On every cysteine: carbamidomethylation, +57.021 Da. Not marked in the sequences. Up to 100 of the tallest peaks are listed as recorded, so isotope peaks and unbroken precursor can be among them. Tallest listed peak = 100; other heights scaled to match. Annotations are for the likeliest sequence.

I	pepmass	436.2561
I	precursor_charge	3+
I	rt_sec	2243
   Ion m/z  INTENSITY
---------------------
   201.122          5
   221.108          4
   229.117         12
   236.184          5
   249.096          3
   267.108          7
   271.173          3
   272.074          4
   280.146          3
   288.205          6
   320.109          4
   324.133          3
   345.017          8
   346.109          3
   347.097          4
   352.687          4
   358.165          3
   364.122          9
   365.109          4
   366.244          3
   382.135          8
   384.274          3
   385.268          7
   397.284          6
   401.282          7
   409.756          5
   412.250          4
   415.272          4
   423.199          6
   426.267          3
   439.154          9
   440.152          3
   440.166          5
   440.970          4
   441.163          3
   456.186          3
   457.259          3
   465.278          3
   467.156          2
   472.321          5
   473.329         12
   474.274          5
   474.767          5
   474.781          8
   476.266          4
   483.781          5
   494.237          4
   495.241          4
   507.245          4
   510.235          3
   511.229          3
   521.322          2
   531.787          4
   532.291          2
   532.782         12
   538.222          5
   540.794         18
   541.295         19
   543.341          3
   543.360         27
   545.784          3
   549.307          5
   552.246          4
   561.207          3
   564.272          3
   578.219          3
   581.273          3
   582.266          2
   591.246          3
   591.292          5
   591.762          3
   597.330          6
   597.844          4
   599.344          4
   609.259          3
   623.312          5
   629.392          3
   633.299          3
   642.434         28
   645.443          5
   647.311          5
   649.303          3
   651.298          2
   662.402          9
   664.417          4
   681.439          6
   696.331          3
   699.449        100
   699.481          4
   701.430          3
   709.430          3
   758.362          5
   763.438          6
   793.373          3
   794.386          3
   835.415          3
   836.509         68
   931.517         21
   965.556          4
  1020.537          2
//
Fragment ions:
| m/z | ion |
|---|---|
| 288.21 | y(2) |
| 401.28 | y(3) |
| 472.32 | y(4) |
| 543.36 | y(5) |
| 642.43 | y(6) |
| 699.45 | y(7) |
| 836.51 | y(8) |
| 965.56 | y(9) |
| 540.79 | y(10)^2 |
| 597.33 | y(11)^2 |
| 835.42 | b(8) |
| 271.17 | y(2)-17 |
| 474.27 | y(9)-18^2 |
| 474.77 | y(9)-17^2 |
| 531.79 | y(10)-18^2 |
| 647.31 | b(6)-18 |
| 201.12 | ID-28 internal |
| 229.12 | ID internal |
| 249.10 | EH-18 internal |
| 267.11 | EH internal |
| 364.12 | DEH-18 internal |
| 382.14 | DEH internal |
| 423.20 | EHGV internal |
| 439.15 | DEHG internal |
| 532.29 | y(10)-18^2 isotope |
| 541.30 | y(10)^2 isotope |
Peptide: LIDEHGVAALLR (very high, 99%)
Modified residues: none
Elemental formula: C58H99N17O17
Theoretical neutral mass: 1305.7405 Da
Error: +4.6 ppm
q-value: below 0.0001
Species: Brucella abortus

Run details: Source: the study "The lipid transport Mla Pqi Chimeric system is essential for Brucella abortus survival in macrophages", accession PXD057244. The biological material was derived from Brucella abortus. Experimental condition: material: cell lysate; extract: Strep-tag affinity pull-down of MpcA (MagStrep XT beads). Digestion of the proteins employed trypsin. Mass spectrometer: timsTOF Pro.